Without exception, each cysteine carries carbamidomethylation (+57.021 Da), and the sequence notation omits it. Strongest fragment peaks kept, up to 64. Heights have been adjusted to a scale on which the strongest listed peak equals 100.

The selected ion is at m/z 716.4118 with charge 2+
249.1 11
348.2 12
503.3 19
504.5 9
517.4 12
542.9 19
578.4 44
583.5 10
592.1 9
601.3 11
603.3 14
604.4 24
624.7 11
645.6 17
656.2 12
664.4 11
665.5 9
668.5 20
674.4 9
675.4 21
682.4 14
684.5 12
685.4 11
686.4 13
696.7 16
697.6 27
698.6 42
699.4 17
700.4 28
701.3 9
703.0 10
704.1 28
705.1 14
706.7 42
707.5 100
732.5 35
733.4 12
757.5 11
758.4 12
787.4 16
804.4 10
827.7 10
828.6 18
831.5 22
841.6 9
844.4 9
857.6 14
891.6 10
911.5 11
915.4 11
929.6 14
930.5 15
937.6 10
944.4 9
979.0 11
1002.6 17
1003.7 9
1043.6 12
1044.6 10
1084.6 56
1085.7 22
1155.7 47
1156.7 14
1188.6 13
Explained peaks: y5 at 503.3, y6 +T at 604.4, y7 +A at 675.4, y8 +G at 732.5, y9 +V at 831.5, y10 +V at 930.5, y11 +L at 1043.6, y12 +I at 1156.7, b6 at 601.3, b7 +V at 700.4, b8 +G at 757.5, b9 +A at 828.6, b10 +T at 929.6, b6-H2O at 583.5, b7-H2O at 682.4, b10-H2O at 911.5, prec-H2O++ at 707.5, b7 M+1 at 701.3, y8 M+1 at 733.4, y11 M+1 at 1044.6
Plausible peptides:
1. STSILVVGATGTLGR	99%
Modifications: none
Formula: C61H110N18O21
Error: -0.2 ppm
Backbone bonds with an ion: 8 of 14
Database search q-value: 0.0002
Source protein: NmrA-like domain-containing protein (KP509_07G004000, A0A8T2UFE5)
Protein's organism: Ceratopteris richardii
Neutral mass: 1430.809 Da

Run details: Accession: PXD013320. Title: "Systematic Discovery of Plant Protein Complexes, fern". The sample was obtained from Ceratopteris richardii. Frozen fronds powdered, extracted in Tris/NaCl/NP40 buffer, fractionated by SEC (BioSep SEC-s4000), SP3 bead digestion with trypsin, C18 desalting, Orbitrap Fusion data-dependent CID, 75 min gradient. The sample: run type: fraction series; material: frond extract; extract: native extract, size exclusion chromatography. Proteolytic enzyme: trypsin. Tandem mass spectra were obtained on Orbitrap Fusion. Fragment masses are of low resolution, good to about 0.5 m/z.